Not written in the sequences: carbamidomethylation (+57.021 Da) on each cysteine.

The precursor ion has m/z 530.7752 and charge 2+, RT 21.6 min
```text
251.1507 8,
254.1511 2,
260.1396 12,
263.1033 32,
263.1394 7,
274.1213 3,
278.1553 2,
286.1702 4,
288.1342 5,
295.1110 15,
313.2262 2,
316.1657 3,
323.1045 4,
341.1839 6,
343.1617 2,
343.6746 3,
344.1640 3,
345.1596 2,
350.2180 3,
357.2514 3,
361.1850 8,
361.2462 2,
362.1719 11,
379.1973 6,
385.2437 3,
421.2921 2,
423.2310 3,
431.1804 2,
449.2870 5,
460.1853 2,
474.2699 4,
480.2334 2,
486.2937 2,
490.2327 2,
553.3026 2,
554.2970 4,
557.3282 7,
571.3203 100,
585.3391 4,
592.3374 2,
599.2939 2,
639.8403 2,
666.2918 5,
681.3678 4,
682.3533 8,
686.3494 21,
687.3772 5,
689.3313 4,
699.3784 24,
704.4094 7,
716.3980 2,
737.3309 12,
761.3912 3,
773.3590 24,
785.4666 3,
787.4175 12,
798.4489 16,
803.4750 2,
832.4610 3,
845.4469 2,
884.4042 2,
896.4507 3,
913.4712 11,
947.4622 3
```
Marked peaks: y3 (361.1850), y4 (474.2699), y5 (571.3203), y6 (699.3784), y7 (798.4489), y8 (913.4712), b2 (263.1033), b3 (362.1719), b4 (490.2327), y5-H2O (553.3026), y5-NH3 (554.2970), y6-H2O (681.3678), y6-H2O++ (341.1839), y8-NH3 (896.4507), b3-H2O (344.1640), b6-H2O (682.3533), int. DVQ (343.1617)
Match: FDVQPLGER, 99%
Modified residues: none
Chemical formula: C47H73N13O15
Calculated mass: 1059.5349 Da
Error: +0.9 ppm
Matched intensity: 50%
Backbone bonds with an ion: 6 of 8
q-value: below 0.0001
Protein: FHA/GAF domain protein (MXAN_6571, Q1CY30)
Protein positions: 525-533
Taxon: Myxococcus xanthus
Order taken from the database: G7-R9
Probably co-isolated: VVLHPASVTEAELPK, 3+, precursor 530.63. Ions: y3 (357.2514), b4 (449.2870), y4 (486.2937), y5 (557.3282), b7 (704.4094), y7 (787.4175), b8 (803.4750)

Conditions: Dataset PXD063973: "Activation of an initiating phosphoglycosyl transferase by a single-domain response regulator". Species of origin: Myxococcus xanthus DK 1622. The study asks how the phosphorylated single-domain response regulator EpsW activates exopolysaccharide biosynthesis in Myxococcus xanthus. It compares whole-cell proteomes of an epsW deletion mutant and wild type, and uses MiniTurbo proximity labelling (mTurbo-EpsW versus an sfGFP-mTurbo control) in wild type, difE and difD difG mutant backgrounds to find EpsW interaction partners. Experimental condition: strain: DK1622 background; material: cells. Proteins were subjected to digestion with trypsin. Instrument and fragmentation method: Orbitrap Exploris 480, HCD.